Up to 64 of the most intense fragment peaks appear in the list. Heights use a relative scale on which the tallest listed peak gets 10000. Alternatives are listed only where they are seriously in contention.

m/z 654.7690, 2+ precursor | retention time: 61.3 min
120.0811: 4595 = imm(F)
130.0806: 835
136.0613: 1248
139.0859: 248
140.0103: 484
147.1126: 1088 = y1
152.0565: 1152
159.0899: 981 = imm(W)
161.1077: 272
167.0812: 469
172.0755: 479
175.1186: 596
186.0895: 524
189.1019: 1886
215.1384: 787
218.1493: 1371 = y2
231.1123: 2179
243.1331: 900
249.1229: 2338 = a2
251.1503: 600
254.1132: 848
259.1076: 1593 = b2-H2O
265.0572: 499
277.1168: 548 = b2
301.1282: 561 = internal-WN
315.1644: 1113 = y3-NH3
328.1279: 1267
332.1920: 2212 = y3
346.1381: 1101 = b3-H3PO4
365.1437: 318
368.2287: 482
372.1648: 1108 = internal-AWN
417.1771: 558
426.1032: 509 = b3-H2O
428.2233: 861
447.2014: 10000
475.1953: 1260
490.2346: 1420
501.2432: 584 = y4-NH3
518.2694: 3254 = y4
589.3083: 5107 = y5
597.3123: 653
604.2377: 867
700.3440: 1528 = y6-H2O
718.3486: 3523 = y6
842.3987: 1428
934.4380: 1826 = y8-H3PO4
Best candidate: EFS[Phospho]FEAWNAK [99%]
Molecular formula: C58H78N13O20P | Precursor mass error: +0.8 ppm | Intensity explained: 51% | Cleavages seen: 7 of 9 | Source protein: General transcription factor II-I (GTF2I, P78347) | Taxon: Homo sapiens | Precursor neutral mass: 1307.523 Da

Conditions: The sample was prepared from Homo sapiens. Sample details: material: cancer cell line. The proteins had been digested by trypsin. Instrument = Q Exactive Plus.